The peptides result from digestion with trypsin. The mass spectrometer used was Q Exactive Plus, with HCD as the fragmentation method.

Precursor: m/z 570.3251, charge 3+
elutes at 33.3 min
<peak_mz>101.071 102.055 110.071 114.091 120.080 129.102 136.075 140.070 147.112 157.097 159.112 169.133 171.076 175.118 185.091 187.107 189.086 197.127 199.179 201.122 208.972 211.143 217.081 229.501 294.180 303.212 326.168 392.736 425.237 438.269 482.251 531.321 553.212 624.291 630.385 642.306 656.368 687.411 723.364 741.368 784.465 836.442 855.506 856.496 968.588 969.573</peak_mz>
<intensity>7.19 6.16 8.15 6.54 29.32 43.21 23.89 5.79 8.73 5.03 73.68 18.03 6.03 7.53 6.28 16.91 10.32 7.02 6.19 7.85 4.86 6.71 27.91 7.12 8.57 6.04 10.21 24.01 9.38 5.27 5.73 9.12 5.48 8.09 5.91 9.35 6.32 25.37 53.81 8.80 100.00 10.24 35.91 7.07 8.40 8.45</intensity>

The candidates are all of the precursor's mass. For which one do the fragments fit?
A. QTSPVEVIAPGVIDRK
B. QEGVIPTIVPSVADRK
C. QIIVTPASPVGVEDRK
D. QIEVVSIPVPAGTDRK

Candidate A.

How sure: very high
Peak labels: y1 = 147.112 | y2 = 303.212 | y4 = 531.321 | y5 = 630.385 | y6 = 687.411 | y7 = 784.465 | y7++ = 392.736 | y8 = 855.506 | y9 = 968.588 | b6 = 642.306 | b7 = 741.368 | y1-H2O = 129.102 | b6-H2O = 624.291 | b7-H2O = 723.364 | b8-H2O = 836.442 | a1 = 101.071 | internal-GV = 157.097 | internal-PV-CO = 169.133 | internal-TS-H2O = 171.076 | internal-SP = 185.091 | internal-TS = 189.086 | internal-PV = 197.127 | internal-PVE = 326.168 | internal-PVEV = 425.237 | imm E = 102.055